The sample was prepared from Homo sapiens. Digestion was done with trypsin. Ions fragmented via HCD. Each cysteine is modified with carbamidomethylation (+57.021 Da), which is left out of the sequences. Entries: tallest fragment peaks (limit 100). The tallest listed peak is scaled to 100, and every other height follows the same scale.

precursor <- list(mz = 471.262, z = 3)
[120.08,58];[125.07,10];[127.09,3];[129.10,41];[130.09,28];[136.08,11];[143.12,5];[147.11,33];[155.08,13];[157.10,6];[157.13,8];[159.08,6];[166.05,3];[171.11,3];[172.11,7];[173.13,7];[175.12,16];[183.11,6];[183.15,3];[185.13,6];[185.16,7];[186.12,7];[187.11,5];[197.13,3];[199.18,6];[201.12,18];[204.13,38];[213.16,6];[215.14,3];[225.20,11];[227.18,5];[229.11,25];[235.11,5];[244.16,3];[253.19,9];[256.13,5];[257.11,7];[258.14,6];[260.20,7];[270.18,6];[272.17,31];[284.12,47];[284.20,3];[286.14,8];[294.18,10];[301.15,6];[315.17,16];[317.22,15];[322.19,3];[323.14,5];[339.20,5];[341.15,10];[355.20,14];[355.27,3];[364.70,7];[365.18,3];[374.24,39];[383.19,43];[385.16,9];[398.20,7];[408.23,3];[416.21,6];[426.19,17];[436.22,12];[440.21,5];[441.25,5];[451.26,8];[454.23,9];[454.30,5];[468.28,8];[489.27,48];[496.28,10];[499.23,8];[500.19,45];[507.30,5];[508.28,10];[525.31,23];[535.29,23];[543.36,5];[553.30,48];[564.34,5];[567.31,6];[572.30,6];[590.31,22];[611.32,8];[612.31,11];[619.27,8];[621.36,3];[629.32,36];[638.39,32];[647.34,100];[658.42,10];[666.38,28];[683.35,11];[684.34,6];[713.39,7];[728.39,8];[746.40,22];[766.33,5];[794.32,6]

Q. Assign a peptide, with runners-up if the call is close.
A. PGEVLGLVGTN(deam)GIGK, probability 99%

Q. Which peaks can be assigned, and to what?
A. y(7)+ 647.34; b(6)+ 553.30; y(5)+ 489.27; b(3)+ 284.12; b(4)+ 383.19; y(1)-H2O+ 129.10; y(4)+ 374.24; y(2)+ 204.13; y(7)-H2O+ 629.32; y(1)+ 147.11; a(7)+ 638.39; y(1)-NH3+ 130.09; b(7)+ 666.38; b(6)-H2O+ 535.29; a(6)+ 525.31; y(8)+ 746.40; y(6)+ 590.31; y(7)-H2O++ 315.17; y(3)+ 317.22; a(4)+ 355.20; b(2)+ 155.08; b(5)+ 496.28; a(5)+ 468.28; internal GEV 286.14; y(8)-H2O+ 728.39; internal VL-CO 185.16; y(8)-H2O++ 364.70; y(2)-H2O+ 186.12; internal VGT 258.14; internal VLG 270.18; internal GT 159.08; internal VG 157.10; y(6)-H2O+ 572.30; internal VL 213.16; a(3)+ 256.13; internal LG-CO 143.12; y(2)-NH3+ 187.11; a(2)+ 127.09; internal LGL 284.20; internal LG 171.11; b(4)-H2O+ 365.18

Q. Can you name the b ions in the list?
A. b2, b3, b4, b5, b6 and b7.

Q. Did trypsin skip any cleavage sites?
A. Missed sites: 0.

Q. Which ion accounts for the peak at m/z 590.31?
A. The peak at m/z 590.31 is assigned to y(6)+, which represents the last 6 residues (TNGIGK), charge 1+.